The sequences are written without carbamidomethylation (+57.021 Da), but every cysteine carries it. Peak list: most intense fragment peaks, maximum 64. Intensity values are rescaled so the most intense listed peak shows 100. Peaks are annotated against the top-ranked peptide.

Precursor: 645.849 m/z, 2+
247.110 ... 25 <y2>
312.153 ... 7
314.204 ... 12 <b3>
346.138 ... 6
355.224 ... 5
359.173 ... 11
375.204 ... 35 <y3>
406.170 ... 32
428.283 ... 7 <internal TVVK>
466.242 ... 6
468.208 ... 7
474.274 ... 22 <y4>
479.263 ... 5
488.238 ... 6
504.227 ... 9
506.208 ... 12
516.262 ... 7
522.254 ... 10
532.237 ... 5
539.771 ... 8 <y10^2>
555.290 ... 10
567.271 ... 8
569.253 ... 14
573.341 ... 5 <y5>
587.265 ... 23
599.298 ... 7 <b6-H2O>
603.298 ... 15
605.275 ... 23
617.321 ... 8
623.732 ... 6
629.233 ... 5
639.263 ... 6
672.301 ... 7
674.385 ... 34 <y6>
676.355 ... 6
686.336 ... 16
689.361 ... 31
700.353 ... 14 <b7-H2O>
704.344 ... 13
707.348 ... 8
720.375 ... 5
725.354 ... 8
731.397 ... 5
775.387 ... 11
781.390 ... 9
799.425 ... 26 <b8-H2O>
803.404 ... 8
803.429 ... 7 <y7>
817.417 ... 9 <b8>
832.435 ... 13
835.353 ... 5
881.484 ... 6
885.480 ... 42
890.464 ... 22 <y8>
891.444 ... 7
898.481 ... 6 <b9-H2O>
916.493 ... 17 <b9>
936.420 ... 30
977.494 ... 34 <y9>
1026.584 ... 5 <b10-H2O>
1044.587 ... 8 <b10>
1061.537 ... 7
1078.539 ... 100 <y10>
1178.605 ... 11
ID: IVTSSETVVKPM (confidence 99%)
Modified residues: none | Formula: C56H99N13O19S | Calculated mass: 1289.6901 Da | Matched intensity: 45% | Cleavages seen: 9 of 11 | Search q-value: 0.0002 | Order taken from the database: I1-V2, P11-M12

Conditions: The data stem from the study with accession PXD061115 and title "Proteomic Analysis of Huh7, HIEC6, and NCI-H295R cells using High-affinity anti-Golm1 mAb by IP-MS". Organism of origin: Homo sapiens. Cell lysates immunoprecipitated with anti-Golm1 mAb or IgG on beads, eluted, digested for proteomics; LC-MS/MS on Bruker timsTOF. Experimental condition: strain: NCI-H295R; treatment: control IgG pull-down; extract: immunoprecipitation. Proteins were digested with trypsin. Note that the instrument was Bruker Daltonics timsTOF series.